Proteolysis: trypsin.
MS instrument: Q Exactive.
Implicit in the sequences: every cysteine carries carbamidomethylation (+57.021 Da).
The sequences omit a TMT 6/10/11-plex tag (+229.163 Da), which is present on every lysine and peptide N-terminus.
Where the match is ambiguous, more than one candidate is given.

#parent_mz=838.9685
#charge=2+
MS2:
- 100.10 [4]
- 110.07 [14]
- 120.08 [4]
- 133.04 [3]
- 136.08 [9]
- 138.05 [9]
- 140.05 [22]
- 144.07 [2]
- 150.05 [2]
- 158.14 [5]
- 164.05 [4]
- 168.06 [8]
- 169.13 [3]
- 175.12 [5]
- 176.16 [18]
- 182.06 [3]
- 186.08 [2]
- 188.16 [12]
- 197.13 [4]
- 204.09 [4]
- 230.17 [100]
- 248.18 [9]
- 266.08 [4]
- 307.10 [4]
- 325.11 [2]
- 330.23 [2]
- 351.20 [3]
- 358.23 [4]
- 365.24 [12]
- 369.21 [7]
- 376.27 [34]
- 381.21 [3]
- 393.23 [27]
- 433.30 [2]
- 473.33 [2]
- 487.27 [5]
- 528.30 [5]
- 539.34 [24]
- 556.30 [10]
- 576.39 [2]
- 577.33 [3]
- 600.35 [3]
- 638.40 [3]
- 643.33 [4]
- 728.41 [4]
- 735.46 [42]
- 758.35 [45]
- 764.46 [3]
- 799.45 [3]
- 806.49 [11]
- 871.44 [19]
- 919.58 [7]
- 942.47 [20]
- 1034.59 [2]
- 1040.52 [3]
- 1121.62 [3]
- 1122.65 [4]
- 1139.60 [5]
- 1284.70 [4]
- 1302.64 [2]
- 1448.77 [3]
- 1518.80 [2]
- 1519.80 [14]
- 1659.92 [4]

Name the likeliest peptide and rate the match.
YYSN(deam)LAPVYK (99%)

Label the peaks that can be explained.
136.08 Imm-Y
169.13 internal-PV-28
197.13 internal-PV
230.17 whole tag
365.24 a1
376.27 y1
393.23 b1
528.30 a2
539.34 y2
556.30 b2
638.40 y3
643.33 b3
735.46 y4
758.35 b4
806.49 y5
871.44 b5
919.58 y6
942.47 b6
1284.70 y9

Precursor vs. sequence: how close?
The calculated m/z equals 838.9686; accordingly, the error equals -0.2 ppm.

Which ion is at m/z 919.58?
The ion observed at m/z 919.58 is y6. It represents the last 6 residues (LAPVYK), charge 1+.

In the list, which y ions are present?
y1, y2, y3, y4, y5, y6 and y9.

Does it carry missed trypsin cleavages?
Zero missed sites.